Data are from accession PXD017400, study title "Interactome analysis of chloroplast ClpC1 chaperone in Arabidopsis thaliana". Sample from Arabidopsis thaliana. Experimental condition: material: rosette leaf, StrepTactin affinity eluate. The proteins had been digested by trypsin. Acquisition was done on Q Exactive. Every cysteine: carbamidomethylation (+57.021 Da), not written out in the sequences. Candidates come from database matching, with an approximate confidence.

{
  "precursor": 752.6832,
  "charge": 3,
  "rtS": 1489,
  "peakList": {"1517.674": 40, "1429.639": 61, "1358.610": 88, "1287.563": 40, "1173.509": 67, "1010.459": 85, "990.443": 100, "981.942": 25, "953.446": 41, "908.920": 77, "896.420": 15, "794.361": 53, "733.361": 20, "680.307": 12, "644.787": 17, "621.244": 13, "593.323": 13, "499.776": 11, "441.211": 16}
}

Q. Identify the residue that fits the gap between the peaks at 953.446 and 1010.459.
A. The separation is 57.013, consistent with glycine (G) at residue mass 57.021.

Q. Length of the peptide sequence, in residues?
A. The peptide has 22 residues.

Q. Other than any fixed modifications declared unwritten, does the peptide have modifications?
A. Modifications to report: none.

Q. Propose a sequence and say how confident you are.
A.
  IYYGTAASAANYGGYGGNSDRK | 99%

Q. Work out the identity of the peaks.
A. 733.361 is y7; 896.420 is y8; 953.446 is y9; 1010.459 is y10; 1173.509 is y11; 1287.563 is y12; 1358.610 is y13; 1429.639 is y14; 794.361 is y16²⁺; 908.920 is y19²⁺; 990.443 is y20²⁺; 981.942 is y20-NH3²⁺

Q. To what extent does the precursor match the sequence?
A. +1.5 ppm, based on a calculated m/z of 752.6821.

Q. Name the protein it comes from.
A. Thylakoid lumenal 19 kDa protein, chloroplastic (At3g63540, P82658), residues 60 to 81; it is shared, with other genes numbering 1.

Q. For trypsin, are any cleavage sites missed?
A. 1 altogether: after R21.

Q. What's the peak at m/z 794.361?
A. The annotation at m/z 794.361 is y16²⁺, which stands for the last 16 residues (ASAANYGGYGGNSDRK), charge 2+.